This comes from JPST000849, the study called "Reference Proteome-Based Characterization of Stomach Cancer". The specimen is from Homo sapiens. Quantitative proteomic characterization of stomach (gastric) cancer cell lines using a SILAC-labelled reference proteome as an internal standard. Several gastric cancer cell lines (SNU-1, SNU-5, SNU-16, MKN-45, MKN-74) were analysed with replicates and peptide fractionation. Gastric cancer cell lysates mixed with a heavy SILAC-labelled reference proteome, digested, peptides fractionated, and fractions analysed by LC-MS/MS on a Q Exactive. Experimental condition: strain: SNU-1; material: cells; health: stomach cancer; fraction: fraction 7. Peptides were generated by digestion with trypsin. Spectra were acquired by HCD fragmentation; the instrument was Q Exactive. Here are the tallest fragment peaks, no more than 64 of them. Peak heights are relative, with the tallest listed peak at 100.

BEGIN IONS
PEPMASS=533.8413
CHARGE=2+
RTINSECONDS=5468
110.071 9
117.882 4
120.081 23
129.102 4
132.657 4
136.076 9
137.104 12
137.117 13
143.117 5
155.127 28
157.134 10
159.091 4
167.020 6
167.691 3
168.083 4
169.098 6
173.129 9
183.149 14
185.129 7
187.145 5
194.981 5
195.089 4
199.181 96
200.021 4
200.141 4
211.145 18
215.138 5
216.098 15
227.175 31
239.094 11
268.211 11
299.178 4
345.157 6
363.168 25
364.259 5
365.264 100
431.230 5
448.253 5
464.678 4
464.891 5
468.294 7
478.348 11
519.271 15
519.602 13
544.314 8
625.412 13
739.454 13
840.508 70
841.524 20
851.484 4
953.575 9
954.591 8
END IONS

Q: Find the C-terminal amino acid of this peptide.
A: Lysine [K].

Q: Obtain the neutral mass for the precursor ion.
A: 1065.668 Da, which is the difference m/z − 1.00728 multiplied by 2.

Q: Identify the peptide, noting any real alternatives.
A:
1. LLTNFLPLK(+8) [99%]

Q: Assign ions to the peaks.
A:
- y1, 155.13
- y2, 268.21
- y3, 365.26
- y4, 478.35
- y5, 625.41
- y6, 739.45
- y7, 840.51
- b2, 227.18
- y1-H2O, 137.12
- y8-H2O++, 468.29
- a2, 199.18
- internal-LP-CO, 183.15
- internal-LT-CO, 187.15
- internal-LP, 211.15
- internal-LT, 215.14
- internal-TN, 216.10
- internal-TNF-H2O, 345.16
- internal-TNF, 363.17
- Imm-F, 120.08

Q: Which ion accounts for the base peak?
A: m/z 365.264, ion y3, the last 3 residues (PLK), charge 1+.

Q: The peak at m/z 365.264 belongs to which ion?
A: The signal at m/z 365.264 corresponds to y3, namely the last 3 residues (PLK), charge 1+.

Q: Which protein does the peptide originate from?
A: GTP-binding protein 10 (GTPBP10, A4D1E9), residues 127 to 135.

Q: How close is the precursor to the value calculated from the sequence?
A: Calculated m/z 533.8412 implies an error of +0.3 ppm.